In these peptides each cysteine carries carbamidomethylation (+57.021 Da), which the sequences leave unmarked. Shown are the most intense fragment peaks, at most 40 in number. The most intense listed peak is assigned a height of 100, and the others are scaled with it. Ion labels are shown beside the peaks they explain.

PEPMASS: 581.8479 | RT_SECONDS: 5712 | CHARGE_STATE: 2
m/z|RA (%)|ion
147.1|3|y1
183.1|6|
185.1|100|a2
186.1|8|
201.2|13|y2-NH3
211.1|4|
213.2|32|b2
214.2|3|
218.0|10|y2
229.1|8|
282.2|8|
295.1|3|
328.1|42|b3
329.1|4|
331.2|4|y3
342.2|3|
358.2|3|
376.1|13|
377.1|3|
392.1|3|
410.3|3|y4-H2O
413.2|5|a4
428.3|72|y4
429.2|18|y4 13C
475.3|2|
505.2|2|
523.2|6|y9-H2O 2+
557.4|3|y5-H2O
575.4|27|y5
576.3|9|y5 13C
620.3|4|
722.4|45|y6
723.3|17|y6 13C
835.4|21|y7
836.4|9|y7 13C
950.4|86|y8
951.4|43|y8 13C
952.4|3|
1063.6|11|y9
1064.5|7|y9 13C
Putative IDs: {"VLDIFFPIAK": 0.99}
Modifications: none
Molecular formula: C59H91N11O13
Calculated mass: 1161.6798 Da
Explained intensity: 88%
Backbone bonds with an ion: 9 of 9
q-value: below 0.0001
Neutral mass: 1161.681 Da
Stretches of unproven order: none

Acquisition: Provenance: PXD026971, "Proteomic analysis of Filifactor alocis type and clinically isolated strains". The sample under study is from Filifactor alocis. Sample details: material: cells; medium: fastidious anaerobe agar; time: 3 days; extract: tryptic digest (PreOmics iST). The digesting enzyme was trypsin. The mass spectrometer used was Orbitrap Fusion, with HCD as the fragmentation method. Fragment masses are of low resolution, good to about 0.5 m/z.